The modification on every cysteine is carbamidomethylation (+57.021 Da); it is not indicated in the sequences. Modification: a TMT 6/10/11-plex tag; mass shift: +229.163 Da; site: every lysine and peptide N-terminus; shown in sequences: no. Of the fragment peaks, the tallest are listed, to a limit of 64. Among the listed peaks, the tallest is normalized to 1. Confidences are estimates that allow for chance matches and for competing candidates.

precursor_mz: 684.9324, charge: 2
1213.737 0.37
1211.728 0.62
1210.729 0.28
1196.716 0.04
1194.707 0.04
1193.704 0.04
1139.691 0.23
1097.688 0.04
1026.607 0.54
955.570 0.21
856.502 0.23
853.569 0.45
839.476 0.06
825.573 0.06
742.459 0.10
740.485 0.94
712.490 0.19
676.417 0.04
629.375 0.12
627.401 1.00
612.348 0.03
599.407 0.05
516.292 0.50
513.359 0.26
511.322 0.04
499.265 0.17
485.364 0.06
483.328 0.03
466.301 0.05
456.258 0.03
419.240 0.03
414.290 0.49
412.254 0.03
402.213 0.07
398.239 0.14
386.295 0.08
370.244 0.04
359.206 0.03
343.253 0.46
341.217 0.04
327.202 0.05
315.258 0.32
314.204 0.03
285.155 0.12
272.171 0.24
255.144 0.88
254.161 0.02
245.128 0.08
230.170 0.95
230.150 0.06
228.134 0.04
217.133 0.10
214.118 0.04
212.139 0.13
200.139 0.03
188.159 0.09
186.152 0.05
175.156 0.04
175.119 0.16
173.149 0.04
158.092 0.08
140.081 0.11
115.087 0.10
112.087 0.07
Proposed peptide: LAVNLIPFPR
Est. probability: 0.99
Also possible: none in contention
Modified residues: only the fixed ones
Formula: C63[13C]4H110N15[15N]O14
Calculated monoisotopic mass: 1367.8492 Da
Error: +0.8 ppm
Protein: Tubulin beta-1/beta-2 chain (TUBB1, P04690)
Protein positions: 253-262
Protein's organism: Chlamydomonas reinhardtii
Measured neutral mass: 1367.850 Da
Stretches of unproven order: none
Assigned peaks: y_1 (175.119) | y_2 (272.171) | y_3 (419.240) | y_4 (516.292) | y_5 (629.375) | y_6 (742.459) | y_7 (856.502) | y_8 (955.570) | y_9 (1026.607) | b_1 (343.253) | b_2 (414.290) | b_3 (513.359) | b_4 (627.401) | b_5 (740.485) | b_6 (853.569) | b_8 (1097.688) | y_1-NH3 (158.092) | y_2-H2O (254.161) | y_2-NH3 (255.144) | y_3-NH3 (402.213) | y_4-NH3 (499.265) | y_5-NH3 (612.348) | y_7-NH3 (839.476) | a_1 (315.258) | a_2 (386.295) | a_3 (485.364) | a_4 (599.407) | a_5 (712.490) | a_6 (825.573) | precursor-NH3++ (676.417) | int. NL-CO (200.139) | int. VN (214.118) | int. PF-CO (217.133) | int. NL (228.134) | int. PF (245.128) | int. AVN (285.155) | int. VNL (327.202) | int. NLI (341.217) | int. AVNL (398.239) | R-NH3 immonium (112.087) | cleaved tag (230.170)

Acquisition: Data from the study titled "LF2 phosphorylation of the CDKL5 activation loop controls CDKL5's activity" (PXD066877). Sampled organism(s): Chlamydomonas reinhardtii. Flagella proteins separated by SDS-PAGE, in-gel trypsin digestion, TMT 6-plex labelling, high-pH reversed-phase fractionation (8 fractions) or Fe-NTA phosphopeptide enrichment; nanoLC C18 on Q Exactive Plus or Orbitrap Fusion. Sample details: method: TMT 6-plex, Q Exactive Plus. Enzyme used for proteolysis: trypsin. Precursors were fragmented using HCD.